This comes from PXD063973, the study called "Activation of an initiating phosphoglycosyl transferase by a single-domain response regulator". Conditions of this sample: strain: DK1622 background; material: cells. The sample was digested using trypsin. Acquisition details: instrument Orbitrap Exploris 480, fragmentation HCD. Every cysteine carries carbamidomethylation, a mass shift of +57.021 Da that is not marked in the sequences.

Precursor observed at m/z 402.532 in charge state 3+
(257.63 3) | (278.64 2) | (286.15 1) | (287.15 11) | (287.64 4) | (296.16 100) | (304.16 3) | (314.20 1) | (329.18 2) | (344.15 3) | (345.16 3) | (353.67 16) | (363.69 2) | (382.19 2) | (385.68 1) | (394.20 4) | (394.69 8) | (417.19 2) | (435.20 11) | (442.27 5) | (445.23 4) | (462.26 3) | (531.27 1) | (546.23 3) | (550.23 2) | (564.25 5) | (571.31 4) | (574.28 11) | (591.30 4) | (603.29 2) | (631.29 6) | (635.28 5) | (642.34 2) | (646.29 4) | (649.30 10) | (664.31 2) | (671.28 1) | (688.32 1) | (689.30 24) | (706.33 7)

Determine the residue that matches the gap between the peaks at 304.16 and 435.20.
The step is 131.04; methionine (M) has residue mass 131.04 and matches it.

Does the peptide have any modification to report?
No reportable modification.

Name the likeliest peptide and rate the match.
{"KAELEAEMER": "99%"}

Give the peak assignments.
435.20 (y_3); 564.25 (y_4); 442.27 (b_4); 635.28 (y_5); 571.31 (b_5); 304.16 (y_2); 546.23 (y_4-H2O); 329.18 (b_3); 642.34 (b_6); 417.19 (y_3-H2O); 603.29 (precursor++); 286.15 (b_5++)

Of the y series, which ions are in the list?
y2, y3, y4 and y5.

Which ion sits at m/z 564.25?
m/z: 564.25 | Ion: y_4 | Description: the last 4 residues (EMER), charge 1+

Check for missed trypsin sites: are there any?
The enzyme failed to cut after K1, giving a count of 1.